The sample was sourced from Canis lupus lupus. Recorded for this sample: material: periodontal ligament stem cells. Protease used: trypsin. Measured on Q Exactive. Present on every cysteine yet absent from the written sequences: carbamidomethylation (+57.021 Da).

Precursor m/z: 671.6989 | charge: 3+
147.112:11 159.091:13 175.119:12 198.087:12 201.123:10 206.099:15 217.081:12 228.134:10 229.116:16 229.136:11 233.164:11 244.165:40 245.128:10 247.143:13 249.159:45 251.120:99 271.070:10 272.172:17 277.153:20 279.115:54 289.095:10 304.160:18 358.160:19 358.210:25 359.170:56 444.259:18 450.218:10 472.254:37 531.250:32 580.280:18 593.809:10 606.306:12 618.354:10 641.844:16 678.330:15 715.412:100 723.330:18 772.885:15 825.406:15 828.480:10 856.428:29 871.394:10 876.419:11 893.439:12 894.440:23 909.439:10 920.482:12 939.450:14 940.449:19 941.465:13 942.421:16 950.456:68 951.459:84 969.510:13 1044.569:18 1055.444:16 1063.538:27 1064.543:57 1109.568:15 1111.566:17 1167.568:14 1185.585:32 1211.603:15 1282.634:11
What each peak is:
* 147.11 = y1
* 244.17 = y2
* 249.16 = a2
* 277.15 = b2
* 358.21 = y6++
* 359.17 = int. PFN
* 472.25 = int. IPFN
* 618.35 = y5
* 715.41 = y6
* 856.43 = b7
* 969.51 = b8
* 1044.57 = y9
* 1167.57 = b10-H2O
* 1185.59 = b10
Assignment: LYLSHNQLSEIPFNLPK, 99%
Formula: C94H145N23O26; Calculated monoisotopic mass: 2012.0731 Da; Mass error: +0.9 ppm; Intensity explained: 31%; Bonds covered: 8 of 16; Species: Canis lupus; Measured neutral mass: 2012.075 Da; Residues whose order the peaks leave open: L1-Y2, L3-Q7, S9-E10, F13-L15